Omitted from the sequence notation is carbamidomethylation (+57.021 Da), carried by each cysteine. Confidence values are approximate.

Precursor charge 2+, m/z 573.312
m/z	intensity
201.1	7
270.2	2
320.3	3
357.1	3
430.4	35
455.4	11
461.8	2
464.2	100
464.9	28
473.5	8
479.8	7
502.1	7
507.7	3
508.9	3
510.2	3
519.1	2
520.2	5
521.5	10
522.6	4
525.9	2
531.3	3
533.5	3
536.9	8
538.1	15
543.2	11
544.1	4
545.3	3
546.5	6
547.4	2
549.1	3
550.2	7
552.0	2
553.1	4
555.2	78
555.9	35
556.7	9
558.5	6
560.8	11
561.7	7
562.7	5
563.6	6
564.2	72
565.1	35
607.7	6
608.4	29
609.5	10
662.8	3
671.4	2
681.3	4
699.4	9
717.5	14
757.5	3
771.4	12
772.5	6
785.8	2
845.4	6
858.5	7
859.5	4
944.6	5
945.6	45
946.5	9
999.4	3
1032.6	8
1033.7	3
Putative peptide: ISSSYSPSALK(+6) - firm, 99%
Monoisotopic mass: 1144.6071 Da
Explained intensity: 34%
Cleavages seen: 6 of 10
From protein: Mitochondrial division protein 1 (MDV1, P47025)
Position in protein: 217-227
Species: Saccharomyces cerevisiae
Measured neutral mass: 1144.609 Da
Residues the ladder does not order: P7-K11
Ions assigned: 201.1 [b2] | 270.2 [b3-H2O] | 320.3 [y3-NH3] | 357.1 [b4-H2O] | 473.5 [y9²⁺] | 520.2 [b5-H2O] | 521.5 [y5] | 522.6 [y5 isotope] | 538.1 [b5] | 564.2 [prec-H2O²⁺] | 608.4 [y6] | 609.5 [y6 isotope] | 771.4 [y7] | 772.5 [y7 isotope] | 858.5 [y8] | 859.5 [y8 isotope] | 945.6 [y9] | 946.5 [y9 isotope] | 1032.6 [y10] | 1033.7 [y10 isotope]

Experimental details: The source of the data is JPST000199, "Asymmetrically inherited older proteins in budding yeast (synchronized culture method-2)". The sample is from Saccharomyces cerevisiae. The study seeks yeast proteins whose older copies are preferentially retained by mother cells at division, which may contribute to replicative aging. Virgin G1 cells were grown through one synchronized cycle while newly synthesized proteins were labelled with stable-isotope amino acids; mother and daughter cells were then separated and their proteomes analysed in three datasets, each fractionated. The sample: run type: fraction series; material: mother cells; time: one synchronized cell cycle from virgin G1 cells; fraction: 22. The proteins were cleaved with trypsin. MS/MS acquired on LTQ Orbitrap. Fragment masses are of low resolution, good to about 0.5 m/z.